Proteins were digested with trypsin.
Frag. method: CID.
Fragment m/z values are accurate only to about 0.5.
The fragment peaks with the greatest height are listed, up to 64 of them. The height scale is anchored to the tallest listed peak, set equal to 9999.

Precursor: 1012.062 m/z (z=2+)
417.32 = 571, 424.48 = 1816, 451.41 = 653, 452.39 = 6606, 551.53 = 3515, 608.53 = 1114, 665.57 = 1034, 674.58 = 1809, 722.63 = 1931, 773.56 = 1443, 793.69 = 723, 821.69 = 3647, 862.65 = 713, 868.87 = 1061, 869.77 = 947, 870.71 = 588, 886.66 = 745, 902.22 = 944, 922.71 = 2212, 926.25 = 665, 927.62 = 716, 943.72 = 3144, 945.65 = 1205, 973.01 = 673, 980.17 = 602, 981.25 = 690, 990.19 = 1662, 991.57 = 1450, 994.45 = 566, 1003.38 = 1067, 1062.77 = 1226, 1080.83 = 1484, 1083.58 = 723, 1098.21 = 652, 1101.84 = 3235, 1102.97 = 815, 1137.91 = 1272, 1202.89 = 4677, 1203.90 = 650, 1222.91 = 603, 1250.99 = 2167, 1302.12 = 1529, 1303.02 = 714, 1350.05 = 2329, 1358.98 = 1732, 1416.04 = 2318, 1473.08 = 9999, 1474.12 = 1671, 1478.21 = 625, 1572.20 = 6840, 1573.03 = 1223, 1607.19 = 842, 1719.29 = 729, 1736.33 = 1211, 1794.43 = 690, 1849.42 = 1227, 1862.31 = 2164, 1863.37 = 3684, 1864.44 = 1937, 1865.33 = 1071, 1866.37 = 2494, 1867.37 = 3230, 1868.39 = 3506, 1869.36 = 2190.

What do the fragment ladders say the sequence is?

The 2+ precursor ion, m/z 1012.062, has neutral mass 2022.109 Da.

Series: y; read from: C-terminus; start: water plus a proton (19.018):
y? 674.58: +655.56 = an unresolved gap
y? 773.56: +98.98 = V
y? 886.66: +113.10 = L/I
y? 943.72: +57.06 = G
y? 1101.84: +158.12 = maybe A + S, or G + T; order not shown
y? 1202.89: +101.05 = T
y? 1302.12: +99.23 = V
y? 1358.98: +56.86 = G
y? 1416.04: +57.06 = G
y? 1473.08: +57.04 = G
y? 1572.20: +99.12 = V
MH+ - last y ion: 450.92 = F with the terminal +304.21

Series: b; read from: N-terminus; start: a proton (1.007):
b1 452.39: +451.38 = F with the terminal +304.21
b? 608.53: +156.14 = maybe R, or G + V; order not shown
b? 665.57: +57.04 = G
b? 722.63: +57.06 = G
b? 821.69: +99.06 = V
b? 922.71: +101.02 = T
b? 1080.83: +158.12 = maybe A + S, or G + T; order not shown
b? 1137.91: +57.08 = G
b? 1250.99: +113.08 = L/I
b? 1350.05: +99.06 = V
b? 1478.21: +128.16 = Q
b? 1607.19: +128.98 = E
What is left from the last b ion to MH+ less water: 397.92 = an unresolved gap

Together the steps give [+304.2071]-FVGGGVT{158.12}GLVQE{397.92}, with each open stretch written as its mass. I and L are not distinguished.

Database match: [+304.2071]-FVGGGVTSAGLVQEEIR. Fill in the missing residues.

158.12: SA, 158.069 by calculation
397.92: EIR, 398.228 by calculation
Peptide mass: 2022.107 Da (calculated).

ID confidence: confident
Fragment annotation:
| m/z | ion |
|---|---|
| 1473.08 | y15 |
| 1572.20 | y16 |
| 452.39 | b1 |
| 1202.89 | y11 |
| 821.69 | b6 |
| 551.53 | b2 or y10^2 |
| 1101.84 | y10 |
| 943.72 | y8 |
| 1350.05 | b12 |
| 1416.04 | y14 |
| 922.71 | b7 |
| 1250.99 | b11 |
| 722.63 | b5 |
| 424.48 | a1 |
| 674.58 | y5 |
| 1358.98 | y13 |
| 1474.12 | y15 iso1 |
| 1302.12 | y12 |
| 1080.83 | b9 |
| 773.56 | y6 |
| 1137.91 | b10 |
| 1062.77 | b9-H2O |
| 1573.03 | y16 iso1 |
| 608.53 | b3 |
| 1003.38 | parent-H2O^2 |
| 665.57 | b4 |
| 1607.19 | b14 |
| 1102.97 | y10 iso1 |
| 886.66 | y7 |
| 793.69 | a6 |
| 1303.02 | y12 iso1 |
| 1203.90 | y11 iso1 |
| 1478.21 | b13 |
| 1222.91 | a11 |